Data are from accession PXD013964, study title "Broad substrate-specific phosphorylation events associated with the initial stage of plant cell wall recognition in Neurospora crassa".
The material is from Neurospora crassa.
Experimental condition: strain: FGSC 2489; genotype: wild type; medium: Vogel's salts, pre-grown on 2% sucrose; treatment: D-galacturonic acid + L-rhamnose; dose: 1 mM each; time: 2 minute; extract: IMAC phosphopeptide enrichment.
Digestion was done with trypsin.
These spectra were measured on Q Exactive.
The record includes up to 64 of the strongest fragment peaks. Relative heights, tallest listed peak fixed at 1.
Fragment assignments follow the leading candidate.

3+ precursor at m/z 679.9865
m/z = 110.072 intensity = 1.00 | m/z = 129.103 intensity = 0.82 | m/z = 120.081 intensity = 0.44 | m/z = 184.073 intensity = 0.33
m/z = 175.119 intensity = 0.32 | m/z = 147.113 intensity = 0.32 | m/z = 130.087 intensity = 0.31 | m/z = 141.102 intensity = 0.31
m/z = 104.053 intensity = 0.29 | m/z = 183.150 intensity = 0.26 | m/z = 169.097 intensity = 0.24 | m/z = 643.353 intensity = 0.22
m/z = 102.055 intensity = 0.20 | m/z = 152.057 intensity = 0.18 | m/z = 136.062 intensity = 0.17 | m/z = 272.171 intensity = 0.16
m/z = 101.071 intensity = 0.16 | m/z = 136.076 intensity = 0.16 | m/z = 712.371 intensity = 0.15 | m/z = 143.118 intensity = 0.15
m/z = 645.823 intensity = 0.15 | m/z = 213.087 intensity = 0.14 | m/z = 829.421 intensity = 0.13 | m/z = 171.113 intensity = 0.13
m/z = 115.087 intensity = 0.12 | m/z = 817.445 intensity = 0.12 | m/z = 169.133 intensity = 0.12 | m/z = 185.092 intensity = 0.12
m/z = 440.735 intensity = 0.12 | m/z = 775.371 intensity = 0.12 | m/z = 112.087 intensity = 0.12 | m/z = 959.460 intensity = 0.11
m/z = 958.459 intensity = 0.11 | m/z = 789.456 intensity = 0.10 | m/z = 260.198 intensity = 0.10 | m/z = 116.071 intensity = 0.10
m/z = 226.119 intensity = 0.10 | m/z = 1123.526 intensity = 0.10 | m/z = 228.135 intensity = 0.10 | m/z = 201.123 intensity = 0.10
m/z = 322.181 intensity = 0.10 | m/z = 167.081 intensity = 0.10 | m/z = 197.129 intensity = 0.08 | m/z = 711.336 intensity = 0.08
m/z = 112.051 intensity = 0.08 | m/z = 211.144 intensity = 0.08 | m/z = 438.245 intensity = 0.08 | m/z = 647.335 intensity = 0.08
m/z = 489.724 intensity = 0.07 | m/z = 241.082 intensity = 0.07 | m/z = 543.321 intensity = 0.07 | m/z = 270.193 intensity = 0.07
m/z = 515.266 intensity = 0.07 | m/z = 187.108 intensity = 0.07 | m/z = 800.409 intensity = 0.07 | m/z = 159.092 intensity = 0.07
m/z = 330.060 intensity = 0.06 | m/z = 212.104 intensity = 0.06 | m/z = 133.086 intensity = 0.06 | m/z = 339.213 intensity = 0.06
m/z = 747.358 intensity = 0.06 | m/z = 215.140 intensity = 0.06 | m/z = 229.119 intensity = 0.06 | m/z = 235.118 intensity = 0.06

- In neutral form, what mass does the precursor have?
  It comes to 2036.938 Da, via (m/z − 1.00728) × 3.

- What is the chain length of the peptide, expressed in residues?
  Number of residues: 17.

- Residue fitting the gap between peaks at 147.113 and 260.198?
  For a gap of 113.085, the match is leucine or isoleucine (L/I), with residue mass 113.084.

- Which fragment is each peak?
  101.071: imm Q, 104.053: imm M, 110.072: imm H, 112.087: imm R-NH3, 120.081: imm F, 129.103: y1-H2O, 130.087: y1-NH3, 147.113: y1, 260.198: y2, 270.193: b2, 339.213: b3-H3PO4, 515.266: b9-H3PO4^2, 645.823: b11-H3PO4^2, 647.335: prec-H3PO4^3, 711.336: b12-H3PO4^2, 747.358: y7-NH3, 775.371: b14-H3PO4^2, 817.445: b7-H3PO4, 1123.526: y10

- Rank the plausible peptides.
  RLS(+79.97)QVNHPDFNMAGMLK
Confidence: very strong
Other possibilities: none close